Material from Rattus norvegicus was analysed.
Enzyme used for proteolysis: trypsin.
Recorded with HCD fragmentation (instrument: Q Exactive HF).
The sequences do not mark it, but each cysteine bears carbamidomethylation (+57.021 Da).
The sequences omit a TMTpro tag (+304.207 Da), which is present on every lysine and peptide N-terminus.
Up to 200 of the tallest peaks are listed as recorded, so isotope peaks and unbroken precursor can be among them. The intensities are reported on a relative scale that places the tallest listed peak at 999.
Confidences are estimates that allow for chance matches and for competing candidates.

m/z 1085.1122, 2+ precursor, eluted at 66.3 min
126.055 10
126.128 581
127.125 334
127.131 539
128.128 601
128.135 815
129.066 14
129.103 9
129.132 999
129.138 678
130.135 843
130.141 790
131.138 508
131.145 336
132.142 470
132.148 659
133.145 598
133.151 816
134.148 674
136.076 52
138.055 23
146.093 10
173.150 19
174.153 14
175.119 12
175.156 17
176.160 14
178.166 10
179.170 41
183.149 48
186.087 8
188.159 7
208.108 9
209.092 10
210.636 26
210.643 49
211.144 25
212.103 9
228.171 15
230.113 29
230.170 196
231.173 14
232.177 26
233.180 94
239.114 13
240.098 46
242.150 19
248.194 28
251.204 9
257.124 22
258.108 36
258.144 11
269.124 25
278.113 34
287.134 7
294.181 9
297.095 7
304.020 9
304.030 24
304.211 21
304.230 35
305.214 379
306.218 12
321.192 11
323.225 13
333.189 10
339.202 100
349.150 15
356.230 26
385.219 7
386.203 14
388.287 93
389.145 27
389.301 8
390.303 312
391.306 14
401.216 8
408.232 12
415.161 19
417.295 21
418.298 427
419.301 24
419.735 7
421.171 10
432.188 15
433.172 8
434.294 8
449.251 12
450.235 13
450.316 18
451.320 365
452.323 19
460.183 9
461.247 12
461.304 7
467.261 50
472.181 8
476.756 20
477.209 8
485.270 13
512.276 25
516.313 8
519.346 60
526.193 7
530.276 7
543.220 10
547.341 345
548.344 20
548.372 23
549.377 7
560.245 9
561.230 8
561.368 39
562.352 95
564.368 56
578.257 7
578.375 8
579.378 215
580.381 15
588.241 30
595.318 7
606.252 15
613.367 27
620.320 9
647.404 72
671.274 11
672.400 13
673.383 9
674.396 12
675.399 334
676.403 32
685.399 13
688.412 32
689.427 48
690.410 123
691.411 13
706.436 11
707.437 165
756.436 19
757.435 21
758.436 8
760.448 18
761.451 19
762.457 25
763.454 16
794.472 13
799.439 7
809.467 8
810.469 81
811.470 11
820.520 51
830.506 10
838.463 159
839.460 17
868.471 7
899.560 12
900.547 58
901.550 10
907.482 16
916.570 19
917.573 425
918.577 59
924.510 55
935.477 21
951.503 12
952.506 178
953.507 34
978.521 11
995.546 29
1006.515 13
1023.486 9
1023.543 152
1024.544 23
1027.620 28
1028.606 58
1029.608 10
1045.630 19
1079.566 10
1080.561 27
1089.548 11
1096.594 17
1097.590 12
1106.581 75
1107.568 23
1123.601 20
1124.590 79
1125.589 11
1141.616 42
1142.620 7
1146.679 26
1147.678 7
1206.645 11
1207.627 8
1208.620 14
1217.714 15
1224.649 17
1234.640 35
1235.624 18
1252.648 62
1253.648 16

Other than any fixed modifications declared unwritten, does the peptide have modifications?
Modifications to report: none.

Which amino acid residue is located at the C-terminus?
Lysine, symbol K.

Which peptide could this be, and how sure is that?
IEQYNATQPLQQK 99%

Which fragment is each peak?
tag reporter (126.128) | tag reporter (127.125) | tag reporter (127.131) | tag reporter (128.128) | tag reporter (128.135) | tag reporter (129.132) | tag reporter (129.138) | tag reporter (130.135) | tag reporter (130.141) | tag reporter (131.138) | tag reporter (131.145) | tag reporter (132.142) | tag reporter (132.148) | tag reporter (133.145) | tag reporter (133.151) | tag reporter (134.148) | Y immonium (136.076) | PL-CO internal (183.149) | NA internal (186.087) | PL internal (211.144) | TQ-H2O internal (212.103) | TQ internal (230.113) | EQ-H2O internal (240.098) | LQ internal (242.150) | QQ internal (257.124) | EQ internal (258.108) | NAT-H2O internal (269.124) | YN internal (278.113) | NAT internal (287.134) | cleaved tag (305.214) | cleaved tag M+1 (306.218) | QPL internal (339.202) | YNA internal (349.150) | a1 (390.303) | a1 M+1 (391.306) | b1 (418.298) | b1 M+1 (419.301) | EQY internal (421.171) | y1-NH3 (434.294) | y1 (451.320) | y1 M+1 (452.323) | QPLQ internal (467.261) | QYNA internal (477.209) | a2 (519.346) | b2 (547.341) | b2 M+1 (548.344) | y2-H2O (561.368) | y2-NH3 (562.352) | y2 (579.378) | y2 M+1 (580.381) | a3 (647.404) | b3 (675.399) | b3 M+1 (676.403) | y3-H2O (689.427) | y3-NH3 (690.410) | y3-NH3 M+1 (691.411) | y3 (707.437) | a4 (810.469) | a4 M+1 (811.470) | y4 (820.520) | b4 (838.463) | b4 M+1 (839.460) | y5-NH3 (900.547) | y5-NH3 M+1 (901.550) | y5 (917.573) | y5 M+1 (918.577) | a5 (924.510) | b5-NH3 (935.477) | b5 (952.506) | b5 M+1 (953.507) | a6 (995.546) | b6-NH3 (1006.515) | b6 (1023.543) | b6 M+1 (1024.544) | y6-NH3 (1028.606) | y6-NH3 M+1 (1029.608) | y6 (1045.630) | a7 (1096.594) | a7 M+1 (1097.590) | b7-H2O (1106.581) | b7-NH3 (1107.568) | b7 (1124.590) | b7 M+1 (1125.589) | y7 (1146.679) | y7 M+1 (1147.678) | y8 (1217.714) | a8 (1224.649) | b8-H2O (1234.640) | b8-NH3 (1235.624) | b8 (1252.648) | b8 M+1 (1253.648)

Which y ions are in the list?
y1, y2, y3, y4, y5, y6, y7 and y8.